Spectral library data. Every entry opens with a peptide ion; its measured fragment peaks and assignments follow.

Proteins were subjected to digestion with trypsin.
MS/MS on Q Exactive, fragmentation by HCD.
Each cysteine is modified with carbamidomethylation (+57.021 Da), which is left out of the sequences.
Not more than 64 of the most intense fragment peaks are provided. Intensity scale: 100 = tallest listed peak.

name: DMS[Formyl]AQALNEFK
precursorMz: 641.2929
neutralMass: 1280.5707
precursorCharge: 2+
mz_values: [96.7712,96.7783,101.0714,102.0551,104.0531,110.0715,120.0809,129.1022,130.0862,136.0755,143.1178,147.1125,157.1335,169.0607,171.0762,171.1490,173.1283,175.1187,185.1286,185.1646,186.0868,187.1440,197.1280,199.1803,200.1023,201.1228,213.1594,215.1384,219.0796,227.1754,228.1338,244.0926,247.0742,272.1704,274.1867,294.1802,297.1192,316.0958,362.1017,368.1549,387.1332,405.2138,416.2162,423.2218,520.2404,537.2662,593.3001,650.3499,701.3895,721.3874,759.3849,772.4264,797.3935,832.4177,843.4639,849.4493,850.4421,920.4811,957.4224,1017.5005,1018.4860,1035.5079,1056.4889,1068.4615]
intensity_values: [7,10,9,6,7,4,17,19,8,10,7,12,7,4,62,4,4,11,10,15,5,5,6,20,4,9,15,6,100,15,5,5,36,4,4,19,11,30,17,4,18,6,4,7,5,23,7,22,5,45,5,4,15,17,7,20,8,18,17,10,9,44,18,5]
ion: [null,null,"imm. Q","imm. E","imm. M",null,"imm. F","y1-18","y1-17",null,null,"y1","internal AL-28",null,null,null,null,null,"internal AL",null,null,null,null,null,"internal AQ",null,null,null,"a2",null,"internal LN","internal NE","b2",null,null,"y2",null,null,"b3",null,null,"y3-18","y7-18^2","y3","y4-17","y4",null,"y5",null,"y6",null,null,null,"y7-17",null,"y7",null,"y8",null,"y9-18","y9-17","y9",null,null]
ID confidence: 0.90

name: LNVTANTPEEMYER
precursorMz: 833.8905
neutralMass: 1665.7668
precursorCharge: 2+
mz_values: [120.0808,129.1023,136.0757,143.0814,143.1179,175.1189,177.1019,186.1228,200.1027,201.1232,211.1076,212.1027,214.1183,216.0974,228.1340,242.1499,244.1290,248.1395,276.1354,297.1541,311.1708,327.2025,361.1398,368.1943,382.2076,389.2490,410.2426,426.1977,428.2561,462.2340,467.2267,481.2776,488.3226,582.2831,697.3393,698.3827,714.3817,727.3107,780.8893,791.3625,822.4134,824.4055,824.8868,863.3734,953.4014,970.5681,1002.0261,1019.4797,1054.4482,1085.5961,1090.5215,1091.5106,1150.4802,1151.4625,1159.5781,1168.4938,1184.6663,1222.5000,1239.5294,1249.6525,1323.5461,1340.5790,1395.7656,1439.6532]
intensity_values: [11,16,13,12,11,31,9,9,12,16,11,33,9,14,93,8,32,9,9,12,15,18,9,8,11,12,8,51,11,14,8,10,8,12,8,90,10,10,25,8,9,11,16,13,81,100,9,13,30,44,12,14,9,10,9,53,12,10,40,23,9,55,16,13]
ion: [null,null,"imm. Y",null,null,"y1",null,"internal NV-28",null,"internal VT","b2-17",null,"internal NV","internal NT","b2",null,null,null,null,null,null,"b3",null,null,null,null,"b4-18",null,"b4",null,"y3","b5-18",null,null,null,null,"b7","y5",null,null,null,null,"prec-18^2",null,"y7",null,null,null,"y8",null,null,null,"y9-18","y9-17",null,"y9",null,"y10-17","y10",null,"y11-17","y11",null,"y12"]
ID confidence: 0.99

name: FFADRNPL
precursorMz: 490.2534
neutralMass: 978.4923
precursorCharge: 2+
mz_values: [70.0659,72.0815,74.0607,76.1517,84.0450,84.0813,86.0970,96.7726,101.0714,102.0553,104.0531,110.0715,117.0659,120.0809,129.1023,136.0755,143.0813,143.1178,147.1126,157.0970,157.1332,159.0914,170.0920,171.1125,175.1187,187.0708,187.1437,188.1028,191.1176,197.1282,199.1072,199.1801,201.1234,215.1383,216.0984,227.1024,227.1747,229.1543,233.1643,235.1069,258.1446,267.1487,295.1441,311.1712,329.1816,427.7270,450.7232,457.2122,488.3197,499.2976,501.2608,516.2455,614.3231,616.3749,668.3389,674.3440,685.3616,751.3503,753.4014,763.4454,832.4269,854.4446,900.4406,1001.5148]
intensity_values: [29,17,3,2,4,4,63,3,5,4,7,5,2,100,6,7,2,5,2,3,3,3,4,3,8,2,2,8,2,3,3,16,2,4,4,2,6,10,2,3,2,46,8,3,2,2,10,3,3,4,6,3,8,3,2,4,51,8,3,6,11,3,7,2]
ion: ["imm. P",null,null,null,null,null,"imm. L/I",null,null,null,null,null,null,"imm. F",null,null,null,null,null,null,null,null,null,null,null,"internal AD",null,null,null,null,null,null,null,null,null,null,null,"y2",null,null,null,"a2","b2",null,null,null,null,"internal ADRN",null,"y4",null,null,"y5",null,"y6-17",null,"y6","b6",null,null,"y7",null,null,null]
ID confidence: 0.98